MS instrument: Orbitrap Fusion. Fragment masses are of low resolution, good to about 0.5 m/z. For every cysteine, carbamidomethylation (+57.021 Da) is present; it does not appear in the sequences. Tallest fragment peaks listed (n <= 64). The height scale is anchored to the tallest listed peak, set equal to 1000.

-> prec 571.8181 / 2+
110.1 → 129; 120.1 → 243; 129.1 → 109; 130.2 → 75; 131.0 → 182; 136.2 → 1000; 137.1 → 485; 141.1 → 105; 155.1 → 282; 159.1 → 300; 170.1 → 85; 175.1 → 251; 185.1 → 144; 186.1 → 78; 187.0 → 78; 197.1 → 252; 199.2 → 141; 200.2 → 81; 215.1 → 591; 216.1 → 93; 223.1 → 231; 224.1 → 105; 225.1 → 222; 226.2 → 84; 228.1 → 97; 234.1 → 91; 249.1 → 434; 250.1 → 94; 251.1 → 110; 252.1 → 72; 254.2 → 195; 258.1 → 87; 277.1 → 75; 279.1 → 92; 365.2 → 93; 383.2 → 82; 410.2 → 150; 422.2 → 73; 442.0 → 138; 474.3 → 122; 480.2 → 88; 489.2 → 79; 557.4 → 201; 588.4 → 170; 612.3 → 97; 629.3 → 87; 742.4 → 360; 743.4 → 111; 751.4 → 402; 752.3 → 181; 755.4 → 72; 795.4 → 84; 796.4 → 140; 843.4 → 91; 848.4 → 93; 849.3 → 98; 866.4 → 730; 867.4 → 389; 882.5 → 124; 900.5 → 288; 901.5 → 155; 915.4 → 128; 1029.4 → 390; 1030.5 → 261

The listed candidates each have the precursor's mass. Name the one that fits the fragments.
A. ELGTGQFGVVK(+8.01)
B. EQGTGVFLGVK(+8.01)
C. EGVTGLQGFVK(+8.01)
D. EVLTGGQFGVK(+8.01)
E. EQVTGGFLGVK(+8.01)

A fits best. b and y ion matches: 9 for A, 3 for B, 5 for C, 3 for D and 3 for E.

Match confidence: 99%
Fragment annotation: 120.1 imm F; 155.1 y1; 215.1 a2; 225.1 b2-H2O; 254.2 y2; 383.2 b4-H2O; 410.2 y4; 422.2 y8²⁺; 557.4 y5; 742.4 y7; 743.4 y7 M+1; 843.4 y8; 882.5 y9-H2O; 900.5 y9; 901.5 y9 M+1